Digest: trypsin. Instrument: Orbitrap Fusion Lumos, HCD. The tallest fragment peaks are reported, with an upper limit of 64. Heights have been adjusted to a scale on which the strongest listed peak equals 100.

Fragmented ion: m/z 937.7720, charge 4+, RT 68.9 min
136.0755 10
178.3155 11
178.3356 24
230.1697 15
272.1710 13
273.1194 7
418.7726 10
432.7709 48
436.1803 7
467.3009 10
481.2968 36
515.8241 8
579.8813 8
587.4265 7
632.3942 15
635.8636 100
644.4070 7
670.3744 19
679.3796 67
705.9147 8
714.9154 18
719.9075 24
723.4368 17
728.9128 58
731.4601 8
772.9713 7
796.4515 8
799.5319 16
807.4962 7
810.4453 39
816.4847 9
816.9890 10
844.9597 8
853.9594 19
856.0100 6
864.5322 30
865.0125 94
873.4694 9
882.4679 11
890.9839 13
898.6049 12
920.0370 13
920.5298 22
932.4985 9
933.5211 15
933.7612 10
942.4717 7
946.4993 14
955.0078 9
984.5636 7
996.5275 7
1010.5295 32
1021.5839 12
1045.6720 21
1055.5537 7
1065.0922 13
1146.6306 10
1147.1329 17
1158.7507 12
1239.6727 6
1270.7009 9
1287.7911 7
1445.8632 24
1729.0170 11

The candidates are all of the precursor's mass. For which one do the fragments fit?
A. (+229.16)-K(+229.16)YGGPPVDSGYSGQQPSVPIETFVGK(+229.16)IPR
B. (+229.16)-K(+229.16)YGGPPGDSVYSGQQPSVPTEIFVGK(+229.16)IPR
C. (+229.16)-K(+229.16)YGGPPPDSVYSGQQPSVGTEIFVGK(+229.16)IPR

Candidate C. Looking at matched b and y ions, we get 8 for A, 12 for B and 30 for C.

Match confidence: very high
Ion assignments: 272.1710 is y2 | 799.5319 is y5 | 898.6049 is y6 | 1045.6720 is y7 | 1158.7507 is y8 | 579.8813 is y8 2+ | 1287.7911 is y9 | 644.4070 is y9 2+ | 1445.8632 is y11 | 723.4368 is y11 2+ | 772.9713 is y12 2+ | 816.4847 is y13 2+ | 1729.0170 is y14 | 865.0125 is y14 2+ | 1021.5839 is y17 2+ | 1065.0922 is y18 2+ | 1146.6306 is y19 2+ | 1239.6727 is y21 2+ | 587.4265 is b1 | 864.5322 is b4 | 432.7709 is b4 2+ | 481.2968 is b5 2+ | 635.8636 is b8 2+ | 679.3796 is b9 2+ | 728.9128 is b10 2+ | 810.4453 is b11 2+ | 853.9594 is b12 2+ | 882.4679 is b13 2+ | 946.4993 is b14 2+ | 1010.5295 is b15 2+ | 714.9154 is y11-NH3 2+ | 856.0100 is y14-H2O 2+ | 920.0370 is y15-H2O 2+ | 920.5298 is y15-NH3 2+ | 984.5636 is y16-NH3 2+ | 670.3744 is b9-H2O 2+ | 719.9075 is b10-H2O 2+ | 844.9597 is b12-H2O 2+ | 873.4694 is b13-H2O 2+ | 933.5211 is precursor-NH3 4+ | 273.1194 is int(SGQ) | 436.1803 is int(YSGQ) | 136.0755 is Y immonium | 230.1697 is cleaved tag | 816.9890 is y13 2+ isotope | 1147.1329 is y19 2+ isotope